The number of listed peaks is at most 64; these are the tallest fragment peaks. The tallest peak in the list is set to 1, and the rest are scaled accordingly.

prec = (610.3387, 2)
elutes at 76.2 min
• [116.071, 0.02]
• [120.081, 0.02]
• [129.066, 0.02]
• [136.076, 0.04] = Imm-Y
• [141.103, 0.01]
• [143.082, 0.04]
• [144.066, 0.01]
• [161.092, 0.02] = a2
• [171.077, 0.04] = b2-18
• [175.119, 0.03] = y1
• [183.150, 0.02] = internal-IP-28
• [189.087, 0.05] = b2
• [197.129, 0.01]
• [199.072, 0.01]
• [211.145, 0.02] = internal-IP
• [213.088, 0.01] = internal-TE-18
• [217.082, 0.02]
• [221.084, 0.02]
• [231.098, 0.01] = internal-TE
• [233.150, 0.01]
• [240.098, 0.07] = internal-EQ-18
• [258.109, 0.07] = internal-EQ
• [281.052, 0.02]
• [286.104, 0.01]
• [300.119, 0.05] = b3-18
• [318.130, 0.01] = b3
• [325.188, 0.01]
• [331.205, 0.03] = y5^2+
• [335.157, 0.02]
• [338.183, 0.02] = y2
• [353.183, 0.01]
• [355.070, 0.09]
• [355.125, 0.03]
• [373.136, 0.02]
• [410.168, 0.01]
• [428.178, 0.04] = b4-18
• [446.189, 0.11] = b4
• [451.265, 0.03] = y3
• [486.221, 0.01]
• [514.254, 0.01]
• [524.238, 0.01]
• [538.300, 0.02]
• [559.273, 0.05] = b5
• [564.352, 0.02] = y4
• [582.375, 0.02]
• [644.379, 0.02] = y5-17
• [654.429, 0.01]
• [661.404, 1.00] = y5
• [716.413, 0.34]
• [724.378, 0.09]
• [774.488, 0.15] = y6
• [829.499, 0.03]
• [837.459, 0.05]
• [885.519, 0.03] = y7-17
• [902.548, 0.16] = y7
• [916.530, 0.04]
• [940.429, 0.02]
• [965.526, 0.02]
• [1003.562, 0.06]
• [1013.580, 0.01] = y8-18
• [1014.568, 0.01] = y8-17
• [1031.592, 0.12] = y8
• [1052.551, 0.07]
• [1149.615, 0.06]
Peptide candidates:
1) STEQIPILYR [secure]
Modified residues: none; Calculated monoisotopic mass: 1218.6608 Da; Error: +1.6 ppm; Share of listed intensity explained: 63%; Backbone bonds with an ion: 8 of 9; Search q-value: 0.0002; Taxon: Homo sapiens; Precursor neutral mass: 1218.663 Da; Order taken from the database: S1-T2
Further peaks fit a co-eluting peptide: DTSSLPTVIMR, 2+, precursor 610.32. Ions: b2 217.082, y6 716.413, y7 829.499, y8 916.530, y9 1003.562

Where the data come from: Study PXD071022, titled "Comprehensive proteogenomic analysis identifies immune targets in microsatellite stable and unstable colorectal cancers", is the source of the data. The sample derives from Homo sapiens. Recorded for this sample: material: primary tumor tissue (colon); clinical group: colorectal adenocarcinoma; extract: HLA class I peptides (W6/32 immunoprecipitation). These are peptides measured without any protease digest. Mass spectrometer used: Orbitrap Ascend.